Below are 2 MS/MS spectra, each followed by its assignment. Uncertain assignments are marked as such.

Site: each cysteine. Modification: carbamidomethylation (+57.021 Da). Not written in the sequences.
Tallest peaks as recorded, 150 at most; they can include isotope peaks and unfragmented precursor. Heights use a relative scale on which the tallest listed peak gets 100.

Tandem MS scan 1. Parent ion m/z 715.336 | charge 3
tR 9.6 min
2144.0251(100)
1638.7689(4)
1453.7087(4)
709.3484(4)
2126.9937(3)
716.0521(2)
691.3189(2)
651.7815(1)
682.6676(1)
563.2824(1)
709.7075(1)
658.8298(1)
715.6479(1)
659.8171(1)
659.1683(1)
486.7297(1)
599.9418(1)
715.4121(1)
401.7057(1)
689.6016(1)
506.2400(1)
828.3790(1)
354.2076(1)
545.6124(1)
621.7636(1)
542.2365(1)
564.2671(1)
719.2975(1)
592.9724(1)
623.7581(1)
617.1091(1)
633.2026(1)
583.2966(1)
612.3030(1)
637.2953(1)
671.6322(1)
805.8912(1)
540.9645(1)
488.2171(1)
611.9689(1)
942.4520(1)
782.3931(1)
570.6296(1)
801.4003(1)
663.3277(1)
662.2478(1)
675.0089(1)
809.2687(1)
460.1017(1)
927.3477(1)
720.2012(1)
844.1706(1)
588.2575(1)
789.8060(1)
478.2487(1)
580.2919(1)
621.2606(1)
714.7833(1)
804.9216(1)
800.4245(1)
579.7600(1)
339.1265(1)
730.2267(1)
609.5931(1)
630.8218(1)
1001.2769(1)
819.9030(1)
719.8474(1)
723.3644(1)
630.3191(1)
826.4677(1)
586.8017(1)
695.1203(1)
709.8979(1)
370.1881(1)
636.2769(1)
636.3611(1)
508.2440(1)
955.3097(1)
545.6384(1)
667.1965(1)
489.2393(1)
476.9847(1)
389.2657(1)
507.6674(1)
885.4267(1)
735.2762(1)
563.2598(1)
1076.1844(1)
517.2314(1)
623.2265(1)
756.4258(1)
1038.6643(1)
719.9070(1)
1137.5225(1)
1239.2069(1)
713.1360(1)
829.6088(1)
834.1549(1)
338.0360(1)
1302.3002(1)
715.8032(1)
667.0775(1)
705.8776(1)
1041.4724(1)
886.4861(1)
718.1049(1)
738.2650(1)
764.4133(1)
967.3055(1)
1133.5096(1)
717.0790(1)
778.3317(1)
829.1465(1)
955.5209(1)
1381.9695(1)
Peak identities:
  488.2171 b5-H2O
  506.2400 b5
  563.2598 b6
  586.8017 y12 2+
  630.3191 y13 2+
  630.8218 y13 2+ M+1
  658.8298 y14 2+
  691.3189 b7
  756.4258 y7
  778.3317 b17-NH3 2+
  819.9030 y17 2+
  828.3790 b8
  1453.7087 y15
  1638.7689 y17
Hits:
1. (pyro)-QSLGHGQHGSGSGQSPSPSRGR (prob. 60%)
Neutral mass: 2142.986 Da

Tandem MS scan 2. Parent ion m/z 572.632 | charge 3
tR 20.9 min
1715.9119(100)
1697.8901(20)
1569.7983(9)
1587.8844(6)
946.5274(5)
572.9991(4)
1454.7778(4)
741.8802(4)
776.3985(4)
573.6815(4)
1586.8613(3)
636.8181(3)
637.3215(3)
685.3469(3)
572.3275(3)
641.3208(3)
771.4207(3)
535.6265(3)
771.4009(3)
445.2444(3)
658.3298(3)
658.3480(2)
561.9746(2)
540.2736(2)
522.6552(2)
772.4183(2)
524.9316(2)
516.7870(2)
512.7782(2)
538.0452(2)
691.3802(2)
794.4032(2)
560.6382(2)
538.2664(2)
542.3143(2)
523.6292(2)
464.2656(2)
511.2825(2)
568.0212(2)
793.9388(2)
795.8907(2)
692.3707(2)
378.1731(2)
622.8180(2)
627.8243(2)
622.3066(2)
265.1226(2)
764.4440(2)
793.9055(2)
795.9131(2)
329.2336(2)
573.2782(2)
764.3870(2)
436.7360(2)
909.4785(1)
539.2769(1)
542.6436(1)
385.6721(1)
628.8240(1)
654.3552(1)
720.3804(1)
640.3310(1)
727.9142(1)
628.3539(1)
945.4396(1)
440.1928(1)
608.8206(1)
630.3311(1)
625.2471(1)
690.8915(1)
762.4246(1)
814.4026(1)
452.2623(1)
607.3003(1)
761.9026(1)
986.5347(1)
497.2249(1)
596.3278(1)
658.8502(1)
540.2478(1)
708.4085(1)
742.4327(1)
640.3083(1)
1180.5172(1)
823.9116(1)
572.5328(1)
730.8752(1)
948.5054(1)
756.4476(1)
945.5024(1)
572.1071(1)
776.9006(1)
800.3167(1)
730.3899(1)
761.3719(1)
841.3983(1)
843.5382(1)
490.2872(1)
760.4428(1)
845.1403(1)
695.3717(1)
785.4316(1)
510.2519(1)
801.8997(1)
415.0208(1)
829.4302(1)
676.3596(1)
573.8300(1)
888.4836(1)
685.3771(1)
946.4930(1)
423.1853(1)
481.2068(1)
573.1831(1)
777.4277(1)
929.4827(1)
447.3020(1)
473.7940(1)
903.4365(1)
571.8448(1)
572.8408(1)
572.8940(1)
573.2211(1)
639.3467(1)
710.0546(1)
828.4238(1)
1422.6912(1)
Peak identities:
  440.1928 b4-H2O
  540.2478 b5-NH3
  630.3311 a6
  636.8181 b11 2+
  637.3215 b11 2+ M+1
  640.3083 b6-H2O
  658.3298 b6
  685.3469 b12 2+
  741.8802 b13 2+
  771.4009 b7
  776.3985 b14-H2O 2+
  776.9006 b14-H2O 2+ M+1
  785.4316 y14-NH3 2+
  793.9388 y14 2+
  828.4238 b8
  888.4836 y7
  945.5024 y8
  1569.7983 b14
  1586.8613 y14
  1715.9119 precursor
Hits:
1. EGDRVTIGQCRPLSK (prob. 90%)
Bonds covered: 8 of 14
Neutral mass: 1714.874 Da

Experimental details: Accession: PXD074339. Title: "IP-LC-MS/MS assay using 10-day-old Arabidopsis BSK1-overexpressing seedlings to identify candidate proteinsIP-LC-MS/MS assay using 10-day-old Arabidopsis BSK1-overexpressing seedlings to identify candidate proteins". The sample comes from Arabidopsis thaliana. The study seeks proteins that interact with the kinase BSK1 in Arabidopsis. Conditions of this sample: material: seedlings; time: 10 days; extract: anti-GFP immunoprecipitation. Digestion was done with trypsin. Instrument and fragmentation method: timsTOF Pro, CID.